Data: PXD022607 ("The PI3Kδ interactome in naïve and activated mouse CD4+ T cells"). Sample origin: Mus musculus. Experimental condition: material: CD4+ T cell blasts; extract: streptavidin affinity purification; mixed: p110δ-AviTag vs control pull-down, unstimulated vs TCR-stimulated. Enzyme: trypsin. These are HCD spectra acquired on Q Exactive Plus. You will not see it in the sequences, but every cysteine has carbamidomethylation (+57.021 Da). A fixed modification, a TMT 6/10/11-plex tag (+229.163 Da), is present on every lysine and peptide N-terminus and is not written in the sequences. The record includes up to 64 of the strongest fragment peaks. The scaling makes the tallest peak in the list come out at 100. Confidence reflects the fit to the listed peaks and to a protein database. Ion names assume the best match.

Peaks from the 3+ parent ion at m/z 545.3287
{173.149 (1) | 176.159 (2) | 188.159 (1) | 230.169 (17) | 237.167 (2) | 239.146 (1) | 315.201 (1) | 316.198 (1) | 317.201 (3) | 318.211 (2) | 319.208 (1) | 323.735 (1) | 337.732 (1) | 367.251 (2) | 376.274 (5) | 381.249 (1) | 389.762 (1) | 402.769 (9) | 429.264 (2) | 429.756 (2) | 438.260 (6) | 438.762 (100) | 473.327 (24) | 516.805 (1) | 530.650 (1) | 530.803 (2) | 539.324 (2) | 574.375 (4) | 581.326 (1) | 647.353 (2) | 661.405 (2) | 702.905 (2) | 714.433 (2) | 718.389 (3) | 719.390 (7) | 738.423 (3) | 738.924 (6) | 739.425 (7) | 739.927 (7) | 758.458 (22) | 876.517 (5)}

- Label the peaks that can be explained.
  - 376.274: y1 +K
- 473.327: y2 +P
- 237.167: y2 2+
- 574.375: y3 +T
- 661.405: y4 +S
- 758.458: y5 +P
- 317.201: b1 +S
- 337.732: b2 2+ +K
- 381.249: b3 2+ +S
- 876.517: b4 +D
- 438.762: b4 2+
- 530.803: b6 2+ +PS
- 581.326: b7 2+ +T
- 429.756: b4-H2O 2+
- 539.324: p-H2O 3+
- 230.169: intact tag

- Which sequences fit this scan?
  SKSDPSTPK
Chance of being right: 99%

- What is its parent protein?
  Ribosomal L1 domain-containing protein 1 (Rsl1d1, Q8BVY0), residues 379 to 387.

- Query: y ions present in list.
  y1, y2, y3, y4 and y5.